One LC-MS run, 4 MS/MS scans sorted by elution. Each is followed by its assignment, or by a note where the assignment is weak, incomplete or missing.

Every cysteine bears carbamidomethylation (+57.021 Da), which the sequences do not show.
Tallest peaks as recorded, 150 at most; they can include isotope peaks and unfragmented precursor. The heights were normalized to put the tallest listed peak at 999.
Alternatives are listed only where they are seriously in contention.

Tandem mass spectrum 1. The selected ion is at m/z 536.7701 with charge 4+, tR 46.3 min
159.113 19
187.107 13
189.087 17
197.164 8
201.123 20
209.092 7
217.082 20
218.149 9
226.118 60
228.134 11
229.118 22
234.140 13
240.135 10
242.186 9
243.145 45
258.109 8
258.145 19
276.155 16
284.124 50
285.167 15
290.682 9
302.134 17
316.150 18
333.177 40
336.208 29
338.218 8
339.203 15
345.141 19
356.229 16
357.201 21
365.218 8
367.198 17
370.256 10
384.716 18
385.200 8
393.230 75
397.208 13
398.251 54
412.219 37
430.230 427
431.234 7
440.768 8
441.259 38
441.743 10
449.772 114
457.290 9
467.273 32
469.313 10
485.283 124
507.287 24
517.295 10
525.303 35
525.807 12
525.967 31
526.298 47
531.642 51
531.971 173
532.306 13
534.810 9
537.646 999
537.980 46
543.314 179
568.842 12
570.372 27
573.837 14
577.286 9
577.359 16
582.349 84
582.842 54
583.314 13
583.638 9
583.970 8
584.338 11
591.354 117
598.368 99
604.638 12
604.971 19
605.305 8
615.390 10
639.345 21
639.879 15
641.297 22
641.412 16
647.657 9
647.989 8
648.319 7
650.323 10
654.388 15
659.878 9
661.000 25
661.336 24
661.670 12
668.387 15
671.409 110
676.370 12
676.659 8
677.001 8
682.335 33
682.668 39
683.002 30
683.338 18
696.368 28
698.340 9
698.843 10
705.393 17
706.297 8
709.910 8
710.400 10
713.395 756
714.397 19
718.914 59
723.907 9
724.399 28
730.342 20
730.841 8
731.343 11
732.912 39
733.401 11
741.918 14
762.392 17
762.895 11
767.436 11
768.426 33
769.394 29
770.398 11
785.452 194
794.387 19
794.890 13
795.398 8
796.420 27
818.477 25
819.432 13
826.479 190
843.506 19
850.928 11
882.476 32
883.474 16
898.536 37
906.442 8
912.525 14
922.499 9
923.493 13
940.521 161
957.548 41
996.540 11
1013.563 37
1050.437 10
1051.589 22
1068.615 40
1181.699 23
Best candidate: VSEQLKCCSGILKEM(ox)FAK (high, 90%)
Mass error: +1.7 ppm
Observed mass: 2143.051 Da
Peak assignments: 159.113 (a2+) | 187.107 (b2+) | 201.123 (y2-NH3+) | 218.149 (y2+) | 316.150 (b3+) | 365.218 (y3+) | 385.200 (y6++) | 441.743 (y7++) | 641.297 (y5+) | 650.323 (y11++) | 682.335 (y17+++) | 682.668 (y17+++ M+1) | 683.002 (y17+++ M+2) | 683.338 (y17+++ M+3) | 698.340 (y12-CH4SO++) | 698.843 (y12-CH4SO++ M+1) | 705.393 (y6-CH4SO+) | 730.342 (y12++) | 730.841 (y12++ M+1) | 731.343 (y12++ M+2) | 762.392 (y13-CH4SO++) | 762.895 (y13-CH4SO++ M+1) | 769.394 (y6+) | 770.398 (y6+ M+1) | 794.387 (y13++) | 794.890 (y13++ M+1) | 795.398 (y13++ M+2) | 818.477 (y7-CH4SO+) | 850.928 (y14++) | 882.476 (y7+) | 883.474 (y7+ M+1) | 906.442 (y15-NH3++)
Likely interfering peptide: RQLSLDINKLPGEK (3+, m/z 537.65): 276.155 (y2+) | 285.167 (b2+) | 333.177 (y3+) | 398.251 (b3+) | 430.230 (y4+) | 485.283 (b4+) | 543.314 (y5+) | 598.368 (b5+) | 671.409 (y6+) | 713.395 (b6+) | 785.452 (y7+) | 826.479 (b7+) | 898.536 (y8+) | 940.521 (b8+) | 1013.563 (y9+) | 1068.615 (b9+) | 1181.699 (b10+)

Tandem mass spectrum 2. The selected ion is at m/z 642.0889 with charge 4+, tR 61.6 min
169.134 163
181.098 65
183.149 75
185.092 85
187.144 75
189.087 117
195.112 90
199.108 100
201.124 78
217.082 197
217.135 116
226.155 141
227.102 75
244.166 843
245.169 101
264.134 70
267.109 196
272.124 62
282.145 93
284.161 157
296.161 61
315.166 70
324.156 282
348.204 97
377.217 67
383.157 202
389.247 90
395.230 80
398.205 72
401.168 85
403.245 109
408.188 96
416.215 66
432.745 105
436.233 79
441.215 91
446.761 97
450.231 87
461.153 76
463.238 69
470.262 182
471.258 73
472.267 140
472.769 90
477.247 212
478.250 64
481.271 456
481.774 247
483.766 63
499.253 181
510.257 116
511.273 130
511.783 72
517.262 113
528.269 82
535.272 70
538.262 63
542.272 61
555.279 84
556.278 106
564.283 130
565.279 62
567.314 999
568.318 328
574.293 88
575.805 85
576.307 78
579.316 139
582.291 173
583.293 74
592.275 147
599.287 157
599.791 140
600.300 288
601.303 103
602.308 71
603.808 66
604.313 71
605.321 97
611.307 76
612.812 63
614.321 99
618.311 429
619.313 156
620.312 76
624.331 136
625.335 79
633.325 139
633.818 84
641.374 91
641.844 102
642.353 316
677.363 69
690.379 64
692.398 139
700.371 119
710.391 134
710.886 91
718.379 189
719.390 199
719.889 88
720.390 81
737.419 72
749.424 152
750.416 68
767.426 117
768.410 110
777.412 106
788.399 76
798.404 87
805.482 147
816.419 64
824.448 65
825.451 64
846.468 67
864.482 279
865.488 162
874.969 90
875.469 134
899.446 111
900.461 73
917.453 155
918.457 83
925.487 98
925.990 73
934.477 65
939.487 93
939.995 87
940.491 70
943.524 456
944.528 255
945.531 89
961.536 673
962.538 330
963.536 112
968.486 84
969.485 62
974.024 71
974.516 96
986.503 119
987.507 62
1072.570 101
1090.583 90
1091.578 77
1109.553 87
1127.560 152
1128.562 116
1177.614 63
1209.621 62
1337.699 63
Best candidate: no reliable match
Observed mass: 2564.326 Da

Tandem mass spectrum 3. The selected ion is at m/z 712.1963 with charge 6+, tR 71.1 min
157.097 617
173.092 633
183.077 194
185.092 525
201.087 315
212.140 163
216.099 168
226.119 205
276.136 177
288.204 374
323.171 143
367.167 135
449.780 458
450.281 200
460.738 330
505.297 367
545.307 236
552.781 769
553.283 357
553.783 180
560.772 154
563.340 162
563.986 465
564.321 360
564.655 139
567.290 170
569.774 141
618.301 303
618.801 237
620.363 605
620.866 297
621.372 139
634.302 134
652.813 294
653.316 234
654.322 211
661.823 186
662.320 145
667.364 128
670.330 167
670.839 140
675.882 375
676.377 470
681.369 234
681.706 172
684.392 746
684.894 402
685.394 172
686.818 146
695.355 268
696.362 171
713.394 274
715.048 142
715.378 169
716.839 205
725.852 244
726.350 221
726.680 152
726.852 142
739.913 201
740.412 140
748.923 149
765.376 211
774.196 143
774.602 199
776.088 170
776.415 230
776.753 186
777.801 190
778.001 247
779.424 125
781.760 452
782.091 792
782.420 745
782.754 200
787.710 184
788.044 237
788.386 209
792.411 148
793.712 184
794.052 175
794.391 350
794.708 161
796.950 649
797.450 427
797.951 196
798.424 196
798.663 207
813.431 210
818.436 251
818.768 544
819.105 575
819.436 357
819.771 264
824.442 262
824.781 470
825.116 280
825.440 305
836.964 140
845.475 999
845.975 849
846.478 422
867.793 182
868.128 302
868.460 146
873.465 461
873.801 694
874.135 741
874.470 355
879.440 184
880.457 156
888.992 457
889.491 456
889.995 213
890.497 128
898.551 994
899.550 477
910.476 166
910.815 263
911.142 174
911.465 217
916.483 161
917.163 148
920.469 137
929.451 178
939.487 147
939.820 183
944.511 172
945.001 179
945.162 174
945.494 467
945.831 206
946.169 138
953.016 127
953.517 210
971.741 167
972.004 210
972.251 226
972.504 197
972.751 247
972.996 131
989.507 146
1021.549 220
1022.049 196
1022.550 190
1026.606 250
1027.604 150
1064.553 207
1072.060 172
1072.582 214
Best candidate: EAPSPLM(ox)IHSPQMSQFQSLTHQSPPQQNVQPKKQELR (moderate, 65%) / EAPSPLMIHSPQM(ox)SQFQSLTHQSPPQQNVQPKKQELR (very low, 30%)
Too few site-determining ions to place the modification firmly.
Observed mass: 4267.134 Da
Peak assignments, assuming the first: 157.097 (PS-CO internal) | 173.092 (a2+) | 183.077 (b2-H2O+) | 185.092 (PS internal) | 201.087 (b2+) | 216.099 (SQ internal) | 226.119 (PQ internal) | 276.136 (QF internal) | 288.204 (y2+) | 323.171 (PPQ internal) | 449.780 (y7++) | 450.281 (y7++ M+1) | 505.297 (y8-NH3++) | 545.307 (y4+) | 563.340 (y9++) | 563.986 (y14+++) | 564.321 (y14+++ M+1) | 564.655 (y14+++ M+2) | 567.290 (PQQNV internal) | 620.363 (y10++) | 620.866 (y10++ M+1) | 621.372 (y10++ M+2) | 652.813 (b12++) | 653.316 (b12++ M+1) | 675.882 (y11-NH3++) | 676.377 (y11-NH3++ M+1) | 681.369 (y17+++) | 681.706 (y17+++ M+1) | 684.392 (y11++) | 684.894 (y11++ M+1) | 685.394 (y11++ M+2) | 695.355 (PLM(ox)IHS internal) | 696.362 (PLM(ox)IHS internal M+1) | 715.048 (y18+++) | 715.378 (y18+++ M+1) | 739.913 (y12-NH3++) | 740.412 (y12-NH3++ M+1) | 781.760 (y20+++) | 782.091 (y20+++ M+1) | 782.420 (y20+++ M+2) | 782.754 (y20+++ M+3) | 796.950 (y13++) | 797.450 (y13++ M+1) | 797.951 (y13++ M+2) | 824.442 (y21+++) | 824.781 (y21+++ M+1) | 825.116 (y21+++ M+2) | 836.964 (y14-NH3++) | 845.475 (y14++) | 845.975 (y14++ M+1) | 846.478 (y14++ M+2) | 873.465 (y22+++) | 873.801 (y22+++ M+1) | 874.135 (y22+++ M+2) | 874.470 (y22+++ M+3) | 888.992 (y15++) | 889.491 (y15++ M+1) | 889.995 (y15++ M+2) | 890.497 (y15++ M+3) | 898.551 (y7+) | 899.550 (y7+ M+1) | 944.511 (y16-NH3++) | 945.162 (y24+++) | 945.494 (y24+++ M+1) | 945.831 (y24+++ M+2) | 946.169 (y24+++ M+3) | 953.016 (y16++) | 953.517 (y16++ M+1) | 1021.549 (y17++) | 1022.049 (y17++ M+1) | 1022.550 (y17++ M+2) | 1026.606 (y8+) | 1027.604 (y8+ M+1)

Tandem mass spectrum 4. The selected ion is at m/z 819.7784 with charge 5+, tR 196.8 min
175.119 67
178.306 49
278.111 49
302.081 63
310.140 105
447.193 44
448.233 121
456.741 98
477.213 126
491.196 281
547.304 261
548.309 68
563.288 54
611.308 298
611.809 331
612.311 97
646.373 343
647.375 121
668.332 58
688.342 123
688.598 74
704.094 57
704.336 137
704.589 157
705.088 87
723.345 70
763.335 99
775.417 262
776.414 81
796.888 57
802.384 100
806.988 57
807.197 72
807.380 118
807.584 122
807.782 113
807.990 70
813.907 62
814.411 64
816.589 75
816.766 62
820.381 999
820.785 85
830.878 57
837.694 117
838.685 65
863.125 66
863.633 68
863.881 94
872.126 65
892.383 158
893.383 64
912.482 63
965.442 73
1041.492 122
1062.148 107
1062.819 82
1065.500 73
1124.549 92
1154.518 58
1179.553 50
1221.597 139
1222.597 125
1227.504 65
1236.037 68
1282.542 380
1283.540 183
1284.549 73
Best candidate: EYRDAQEFGADVRLM(ox)FSNCYKYNPPDHEVVAMAR (high, 90%)
Mass error: +1.1 ppm
Observed mass: 4093.856 Da
Peak assignments: 175.119 (y1+) | 310.140 (PPD internal) | 448.233 (y4+) | 456.741 (y8++) | 547.304 (y5+) | 548.309 (y5+ M+1) | 611.308 (y11++) | 611.809 (y11++ M+1) | 612.311 (y11++ M+2) | 646.373 (y6+) | 647.375 (y6+ M+1) | 668.332 (y12++) | 763.335 (b6+) | 775.417 (y7+) | 776.414 (y7+ M+1) | 813.907 (y14++) | 814.411 (y14++ M+1) | 892.383 (b7+) | 893.383 (b7+ M+1) | 912.482 (y8+) | 1124.549 (y10+) | 1221.597 (y11+) | 1222.597 (y11+ M+1) | 1282.542 (b11+) | 1283.540 (b11+ M+1) | 1284.549 (b11+ M+2)

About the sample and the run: Organism(s): Homo sapiens. Myc-BRD4 immunoprecipitated from transfected HEK293T, SDS-PAGE band excised, in-gel trypsin digestion; nanoLC C18 (50 cm) 180 min gradient on Orbitrap Fusion Lumos, DDA with alternating HCD/ETD. Experimental condition: strain: HEK293T; material: Myc-BRD4 immunoprecipitate gel band; genotype: overexpression of Myc-BRD4. Protease used: trypsin. The instrument was Orbitrap Fusion Lumos, and the fragmentation method was HCD.